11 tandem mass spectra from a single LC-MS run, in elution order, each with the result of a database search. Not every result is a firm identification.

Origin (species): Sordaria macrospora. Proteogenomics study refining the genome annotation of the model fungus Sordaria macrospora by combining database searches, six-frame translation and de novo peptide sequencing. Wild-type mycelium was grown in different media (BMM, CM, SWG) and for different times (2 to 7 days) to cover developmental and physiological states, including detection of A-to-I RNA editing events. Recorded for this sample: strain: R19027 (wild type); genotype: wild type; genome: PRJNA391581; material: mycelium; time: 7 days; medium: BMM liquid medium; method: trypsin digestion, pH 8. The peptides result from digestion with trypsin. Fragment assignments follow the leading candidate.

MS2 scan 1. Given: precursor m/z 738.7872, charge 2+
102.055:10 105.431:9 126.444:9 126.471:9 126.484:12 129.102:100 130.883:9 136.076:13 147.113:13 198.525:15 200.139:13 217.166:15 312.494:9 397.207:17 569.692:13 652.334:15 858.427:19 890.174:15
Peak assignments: -
Peptide matches: none found
Precursor neutral mass: 1475.560 Da

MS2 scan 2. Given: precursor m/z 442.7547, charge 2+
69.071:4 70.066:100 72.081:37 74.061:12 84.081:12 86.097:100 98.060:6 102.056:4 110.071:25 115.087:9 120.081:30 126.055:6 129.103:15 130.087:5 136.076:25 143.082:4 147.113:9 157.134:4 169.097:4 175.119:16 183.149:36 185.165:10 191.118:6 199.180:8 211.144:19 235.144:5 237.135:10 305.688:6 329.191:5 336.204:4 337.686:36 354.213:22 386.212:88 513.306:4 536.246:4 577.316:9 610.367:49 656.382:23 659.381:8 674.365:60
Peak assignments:
175.119 → y1 +R
577.316 → y5
674.365 → y6 +P
337.686 → y6++
386.212 → y7++ +P
211.144 → b2 +IP
329.191 → y3-CH4SO
610.367 → y6-CH4SO
305.688 → y6-CH4SO++
354.213 → y7-CH4SO++
183.149 → a2
169.097 → internal-PA
70.066 → imm. P
86.097 → imm. L/I
Peptide matches: {"IPPALM(ox)AR": "tentative, 60%"}
Precursor neutral mass: 883.495 Da

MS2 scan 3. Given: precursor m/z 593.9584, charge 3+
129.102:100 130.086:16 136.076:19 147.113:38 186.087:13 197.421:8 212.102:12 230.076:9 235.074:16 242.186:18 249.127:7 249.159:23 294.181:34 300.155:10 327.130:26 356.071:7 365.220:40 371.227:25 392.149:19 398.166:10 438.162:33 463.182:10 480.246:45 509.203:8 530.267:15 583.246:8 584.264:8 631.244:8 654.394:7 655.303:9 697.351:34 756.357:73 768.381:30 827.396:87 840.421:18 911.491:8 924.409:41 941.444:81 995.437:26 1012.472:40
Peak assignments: -
Peptide matches: unassigned
Precursor neutral mass: 1778.853 Da

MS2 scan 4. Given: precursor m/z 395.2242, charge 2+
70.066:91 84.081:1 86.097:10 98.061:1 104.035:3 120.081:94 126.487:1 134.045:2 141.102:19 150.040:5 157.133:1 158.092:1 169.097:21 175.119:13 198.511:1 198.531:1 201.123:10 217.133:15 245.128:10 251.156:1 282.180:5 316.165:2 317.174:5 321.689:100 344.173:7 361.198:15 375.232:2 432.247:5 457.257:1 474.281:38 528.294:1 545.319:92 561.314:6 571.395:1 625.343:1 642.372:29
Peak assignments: -
Peptide matches: unassigned
Precursor neutral mass: 788.434 Da

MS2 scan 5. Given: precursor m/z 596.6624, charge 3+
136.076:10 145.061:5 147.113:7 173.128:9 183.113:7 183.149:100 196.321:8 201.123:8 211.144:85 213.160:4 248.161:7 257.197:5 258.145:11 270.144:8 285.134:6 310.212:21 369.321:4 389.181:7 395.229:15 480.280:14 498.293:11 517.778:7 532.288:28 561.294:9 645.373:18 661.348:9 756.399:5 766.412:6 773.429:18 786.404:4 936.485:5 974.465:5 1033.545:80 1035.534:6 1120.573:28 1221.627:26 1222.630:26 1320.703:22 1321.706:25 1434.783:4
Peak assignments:
147.113 → y1 +K
248.161 → y2 +T
974.465 → y8
136.076 → imm. Y
Peptide matches: {"M(ox)LGRVLKTFSLYDTK": "speculative, 30%"}
Precursor neutral mass: 1786.965 Da

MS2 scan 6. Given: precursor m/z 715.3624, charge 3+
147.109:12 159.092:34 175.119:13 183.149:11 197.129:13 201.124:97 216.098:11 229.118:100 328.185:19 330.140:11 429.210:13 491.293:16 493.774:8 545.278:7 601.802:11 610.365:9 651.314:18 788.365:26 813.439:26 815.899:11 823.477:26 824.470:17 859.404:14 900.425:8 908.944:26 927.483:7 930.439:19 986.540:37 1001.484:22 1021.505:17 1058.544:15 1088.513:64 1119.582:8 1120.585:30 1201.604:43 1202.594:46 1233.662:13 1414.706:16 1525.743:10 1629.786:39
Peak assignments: -
Peptide matches: unknown
Precursor neutral mass: 2143.065 Da

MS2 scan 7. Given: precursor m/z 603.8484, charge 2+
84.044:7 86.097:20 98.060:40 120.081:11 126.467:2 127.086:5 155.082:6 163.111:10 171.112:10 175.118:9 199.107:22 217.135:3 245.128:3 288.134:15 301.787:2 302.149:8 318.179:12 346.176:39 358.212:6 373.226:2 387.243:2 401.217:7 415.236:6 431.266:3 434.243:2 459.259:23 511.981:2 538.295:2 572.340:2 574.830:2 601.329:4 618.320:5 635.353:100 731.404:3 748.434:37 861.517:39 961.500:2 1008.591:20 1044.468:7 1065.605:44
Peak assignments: -
Peptide matches: no reliable match
Precursor neutral mass: 1205.682 Da

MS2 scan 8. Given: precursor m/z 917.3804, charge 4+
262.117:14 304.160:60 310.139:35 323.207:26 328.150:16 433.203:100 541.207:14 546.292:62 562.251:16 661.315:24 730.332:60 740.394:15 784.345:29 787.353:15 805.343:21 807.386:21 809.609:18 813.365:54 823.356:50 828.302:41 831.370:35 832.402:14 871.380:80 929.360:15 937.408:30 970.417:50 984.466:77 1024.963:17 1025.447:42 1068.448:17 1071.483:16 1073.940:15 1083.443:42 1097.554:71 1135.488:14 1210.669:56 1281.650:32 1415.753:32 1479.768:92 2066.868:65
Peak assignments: -
Peptide matches: not identified
Precursor neutral mass: 3665.492 Da

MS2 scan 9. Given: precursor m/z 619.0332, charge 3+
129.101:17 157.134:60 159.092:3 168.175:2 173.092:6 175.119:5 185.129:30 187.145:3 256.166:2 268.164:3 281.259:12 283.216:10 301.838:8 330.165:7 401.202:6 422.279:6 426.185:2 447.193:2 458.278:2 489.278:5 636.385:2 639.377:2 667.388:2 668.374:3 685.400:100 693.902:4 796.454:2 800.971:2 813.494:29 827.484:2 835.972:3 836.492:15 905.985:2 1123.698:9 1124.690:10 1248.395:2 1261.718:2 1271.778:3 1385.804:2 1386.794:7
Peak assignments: -
Peptide matches: unassigned
Precursor neutral mass: 1854.078 Da

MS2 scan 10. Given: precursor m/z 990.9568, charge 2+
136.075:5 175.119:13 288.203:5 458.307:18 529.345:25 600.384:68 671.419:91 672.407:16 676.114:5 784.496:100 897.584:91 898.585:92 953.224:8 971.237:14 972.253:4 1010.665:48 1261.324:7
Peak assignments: -
Peptide matches: unknown
Precursor neutral mass: 1979.899 Da

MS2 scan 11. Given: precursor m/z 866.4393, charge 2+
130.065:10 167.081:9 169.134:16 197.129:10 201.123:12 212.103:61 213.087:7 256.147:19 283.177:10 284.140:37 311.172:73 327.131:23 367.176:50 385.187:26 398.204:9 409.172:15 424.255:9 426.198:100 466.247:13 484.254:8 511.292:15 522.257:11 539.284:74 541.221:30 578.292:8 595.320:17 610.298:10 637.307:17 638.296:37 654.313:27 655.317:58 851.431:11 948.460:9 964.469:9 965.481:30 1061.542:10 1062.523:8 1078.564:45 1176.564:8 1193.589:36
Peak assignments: -
Peptide matches: none found
Precursor neutral mass: 1730.864 Da